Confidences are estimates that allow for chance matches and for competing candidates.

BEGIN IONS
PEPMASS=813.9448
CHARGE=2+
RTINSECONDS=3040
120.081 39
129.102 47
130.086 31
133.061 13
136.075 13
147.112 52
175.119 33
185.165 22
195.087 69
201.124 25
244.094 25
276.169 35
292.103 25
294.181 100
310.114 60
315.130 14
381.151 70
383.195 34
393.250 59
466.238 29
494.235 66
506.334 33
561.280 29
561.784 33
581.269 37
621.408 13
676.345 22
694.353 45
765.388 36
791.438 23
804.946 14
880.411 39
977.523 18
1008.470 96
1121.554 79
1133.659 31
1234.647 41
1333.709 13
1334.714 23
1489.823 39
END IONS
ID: HGDALSLADQILVFK
Estimated probability: 0.99
Molecular formula: C74H119N19O22; Error: -1.6 ppm; Bond coverage: 14 of 14; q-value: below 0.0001; Observed mass: 1625.875 Da
Peak assignments: 147.112 y1+, 294.181 y2+, 393.250 y3+, 506.334 y4+, 1133.659 y10+, 1489.823 y14+, 195.087 b2+, 310.114 b3+, 381.151 b4+, 494.235 b5+, 581.269 b6+, 694.353 b7+, 765.388 b8+, 383.195 b8++, 880.411 b9+, 1008.470 b10+, 1121.554 b11+, 561.280 b11++, 1234.647 b12+, 1333.709 b13+, 129.102 y1-H2O+, 130.086 y1-NH3+, 276.169 y2-H2O+, 292.103 b3-H2O+, 676.345 b7-H2O+, 466.238 a5+, 804.946 precursor-H2O++, 201.124 internal-LS, 244.094 internal-DQ, 315.130 internal-ADQ, 120.081 F immonium, 561.784 b11++ isotope

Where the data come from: The proteins had been digested by trypsin. MS/MS acquired on Q Exactive.